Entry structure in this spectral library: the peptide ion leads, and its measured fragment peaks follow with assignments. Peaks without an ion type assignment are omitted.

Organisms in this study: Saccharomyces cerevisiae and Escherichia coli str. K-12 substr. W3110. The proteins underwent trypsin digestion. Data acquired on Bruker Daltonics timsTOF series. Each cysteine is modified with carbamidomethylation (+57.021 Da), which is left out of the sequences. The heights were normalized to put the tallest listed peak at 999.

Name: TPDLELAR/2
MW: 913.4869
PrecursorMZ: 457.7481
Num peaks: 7
359.244 93 y3
407.228 538 y7 2+
488.280 586 y4
556.262 75 b5
601.365 949 y5
716.394 999 y6
813.443 266 y7
Assignment confidence: 99%

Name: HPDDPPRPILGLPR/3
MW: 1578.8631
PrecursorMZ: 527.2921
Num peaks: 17
235.116 24 b2
255.144 41 y2-NH3
328.111 59 internal PDD
332.135 100 b3-H2O
350.144 17 b3
447.161 96 b4-H2O
465.169 66 b4
501.314 30 y9-NH3 2+
555.358 36 y5
589.307 41 b11-H2O 2+
615.867 23 y11 2+
664.868 30 y12-NH3 2+
765.496 107 y7
1001.624 82 y9-NH3
1115.702 999 y10
1345.757 87 y12
1442.807 196 y13
Assignment confidence: 99%